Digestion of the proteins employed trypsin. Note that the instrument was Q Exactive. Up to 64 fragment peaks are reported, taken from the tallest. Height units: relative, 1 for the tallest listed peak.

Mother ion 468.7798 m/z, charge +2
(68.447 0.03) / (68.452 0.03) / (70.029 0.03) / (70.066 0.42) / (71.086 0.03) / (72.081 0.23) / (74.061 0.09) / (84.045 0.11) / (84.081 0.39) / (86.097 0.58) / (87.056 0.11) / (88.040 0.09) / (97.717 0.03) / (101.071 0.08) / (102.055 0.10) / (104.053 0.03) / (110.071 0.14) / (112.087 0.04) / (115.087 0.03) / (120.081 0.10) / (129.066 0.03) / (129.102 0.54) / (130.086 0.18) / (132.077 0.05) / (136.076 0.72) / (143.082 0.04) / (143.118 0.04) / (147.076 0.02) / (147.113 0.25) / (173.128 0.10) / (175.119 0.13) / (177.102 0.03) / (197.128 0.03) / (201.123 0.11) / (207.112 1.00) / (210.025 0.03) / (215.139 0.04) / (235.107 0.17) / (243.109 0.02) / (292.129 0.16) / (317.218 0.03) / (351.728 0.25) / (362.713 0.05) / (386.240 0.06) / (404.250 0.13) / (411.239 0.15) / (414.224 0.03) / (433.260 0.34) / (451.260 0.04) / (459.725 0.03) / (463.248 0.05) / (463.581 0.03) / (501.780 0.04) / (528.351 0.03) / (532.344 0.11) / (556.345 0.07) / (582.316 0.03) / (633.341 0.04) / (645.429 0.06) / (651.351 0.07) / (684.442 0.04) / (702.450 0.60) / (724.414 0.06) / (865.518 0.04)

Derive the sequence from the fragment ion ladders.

Precursor (2+) at m/z 468.7798: neutral mass 935.545 Da.

We read the y series from the C-terminus, starting from water plus a proton (19.018):
y1 147.113: +128.095 = K
y3 317.218: +170.105 = possibly A + V, or G + L/I (order not shown)
y4 404.250: +87.032 = S
y5 532.344: +128.094 = K
y6 645.429: +113.085 = L/I
y7 702.450: +57.021 = G
y8 865.518: +163.068 = Y
Delta (MH+ - last y): 71.03 = A

b series (read from the N-terminus; start 1.007, a proton):
b2 235.107: +234.100 = possibly A + Y, or F + S, or H + P (order not shown)
b3 292.129: +57.022 = G

That gives AYGLKS[170.105 Da]K; these steps do not settle the rest. Any L could be I.

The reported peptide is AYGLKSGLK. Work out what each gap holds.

The gap of 170.105 is GL, calculated 170.106.
The whole peptide comes to 935.544 Da, against 935.545 measured.

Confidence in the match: 0.99
Annotated peaks: immonium K-NH3 84.08; immonium L/I 86.10; y1-H2O 129.10; y1-NH3 130.09; immonium Y 136.08; y1 147.11; a2 207.11; b2 235.11; b3 292.13; y3 317.22; y7²⁺ 351.73; y4-H2O 386.24; y4 404.25; y8²⁺ 433.26; y5 532.34; y6 645.43; y7-H2O 684.44; y7 702.45; y8 865.52